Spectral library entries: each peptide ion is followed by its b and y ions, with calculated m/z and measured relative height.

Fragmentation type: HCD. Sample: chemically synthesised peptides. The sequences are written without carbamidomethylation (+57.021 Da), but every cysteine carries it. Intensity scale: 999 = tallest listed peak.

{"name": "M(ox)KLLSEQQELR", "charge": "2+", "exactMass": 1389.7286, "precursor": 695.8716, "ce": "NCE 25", "mz_array": [175.119,276.138,288.203,389.222,417.246,502.306,545.304,589.338,622.354,673.363,718.380,802.405,846.439,889.437,974.498,1002.521,1103.540,1115.605,1216.624,1243.700], "intensity_array": [131,642,178,714,48,357,83,71,71,155,48,190,36,856,24,999,71,856,48,36], "ion": ["y1","b2","y2","b3","y3","b4","y4","b5","y10^2","y5","b6","y6","b7","y7","b8","y8","b9","y9","b10","y10"]}

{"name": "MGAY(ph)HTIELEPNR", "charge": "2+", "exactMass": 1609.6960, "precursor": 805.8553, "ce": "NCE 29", "mz_array": [175.119,260.106,386.215,503.136,515.257,554.791,628.341,640.195,676.306,711.824,740.335,741.243,757.384,854.327,870.468,971.516,983.369,1096.453,1108.575,1225.496,1436.592], "intensity_array": [150,160,999,350,360,120,450,420,280,250,500,290,879,280,599,859,330,270,559,569,100], "ion": ["y1","b3","y3","b4","y4","y9^2","y5","b5","y10^2","y11^2","y12^2","b6","y6","b7","y7","y8","b8","b9","y9","b10","b12"]}

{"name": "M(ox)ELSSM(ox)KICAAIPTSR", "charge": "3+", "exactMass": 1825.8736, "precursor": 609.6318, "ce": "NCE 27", "mz_array": [175.119,230.629,277.085,287.171,363.199,390.169,420.186,438.224,460.251,476.728,477.201,556.743,558.813,573.336,592.261,627.780,632.331,644.373,675.847,684.322,711.269,715.410,719.363,775.905,839.364,840.426,875.440,952.448,988.524,1116.619,1254.553], "intensity_array": [30,110,370,20,20,320,30,30,999,30,40,40,40,180,70,150,50,210,180,40,30,210,649,460,30,70,310,30,60,10,30], "ion": ["y1","y4^2","b2","y5^2","y3","b3","b7^2","y8^2","y4","b8^2","b4","b9^2","y10^2","y5","b10^2","b11^2","y11^2","y6","y12^2","b12^2","b6","y7","y13^2","y14^2","b7","y15^2","y8","b8","y9","y10","b11"]}

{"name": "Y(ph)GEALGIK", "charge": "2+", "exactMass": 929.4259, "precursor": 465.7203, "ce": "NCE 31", "mz_array": [147.113,260.197,301.058,317.218,430.101,430.302,501.138,501.340,614.222,630.382,671.244,687.404], "intensity_array": [649,190,679,989,290,490,130,769,20,400,40,999], "ion": ["y1","y2","b2","y3","b3","y4","b4","y5","b5","y6","b6","y7"]}

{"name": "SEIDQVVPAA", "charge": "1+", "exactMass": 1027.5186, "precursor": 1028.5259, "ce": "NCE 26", "mz_array": [217.082,258.145,330.166,357.213,445.193,573.251,672.320,771.388,868.441,939.478], "intensity_array": [70,180,100,170,90,260,999,649,20,20], "ion": ["b2","y3","b3","y4","b4","b5","b6","b7","b8","b9"]}

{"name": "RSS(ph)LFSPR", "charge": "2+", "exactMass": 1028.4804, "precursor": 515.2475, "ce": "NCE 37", "mz_array": [175.119,244.140,272.172,359.204,506.272,619.356,671.291], "intensity_array": [999,310,689,420,549,719,60], "ion": ["y1","b2","y2","y3","y4","y5","b5"]}